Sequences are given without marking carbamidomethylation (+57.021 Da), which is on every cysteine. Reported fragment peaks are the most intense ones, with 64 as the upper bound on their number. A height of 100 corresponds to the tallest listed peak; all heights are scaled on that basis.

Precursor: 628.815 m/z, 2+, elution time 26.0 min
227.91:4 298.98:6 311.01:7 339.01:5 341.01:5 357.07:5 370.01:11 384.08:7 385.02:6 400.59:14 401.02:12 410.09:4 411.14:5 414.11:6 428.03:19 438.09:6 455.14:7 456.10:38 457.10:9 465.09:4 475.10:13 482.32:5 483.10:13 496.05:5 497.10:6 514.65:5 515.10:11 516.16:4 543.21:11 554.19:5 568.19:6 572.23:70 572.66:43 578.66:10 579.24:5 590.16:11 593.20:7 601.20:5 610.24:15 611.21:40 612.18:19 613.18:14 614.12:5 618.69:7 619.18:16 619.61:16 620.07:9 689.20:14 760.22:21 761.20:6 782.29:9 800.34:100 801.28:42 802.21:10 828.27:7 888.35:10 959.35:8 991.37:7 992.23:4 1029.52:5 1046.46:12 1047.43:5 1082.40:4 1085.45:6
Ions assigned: 475.10 y4, 590.16 y5 +D, 689.20 y6 +V, 760.22 y7 +A, 888.35 y8 +Q, 959.35 y9 +A, 1046.46 y10 +S, 572.23 y11^2 +P, 497.10 b5, 568.19 b6 +A, 782.29 b8 +VD, 1082.40 b11 +NAD, 619.61 p-18^2, 761.20 y7 iso1, 1047.43 y10 iso1
Proposed peptide: IPSAQAVDNADR
Estimated probability: 99%
Modified residues: none
Molecular formula: C51H85N17O20
Monoisotopic mass: 1255.6157 Da
Matched intensity: 25%
Backbone bonds with an ion: 9 of 11
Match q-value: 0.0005
Observed mass: 1255.615 Da

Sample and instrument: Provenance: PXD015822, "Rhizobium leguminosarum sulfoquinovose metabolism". Sample organism: Rhizobium cf. leguminosarum. Sample details: material: whole cell lysate; treatment: sulfoquinovose. Proteolysis: trypsin. Spectra were acquired by CID fragmentation; the instrument was LTQ Orbitrap Elite. MS2 resolution: low (0.5 m/z tolerance).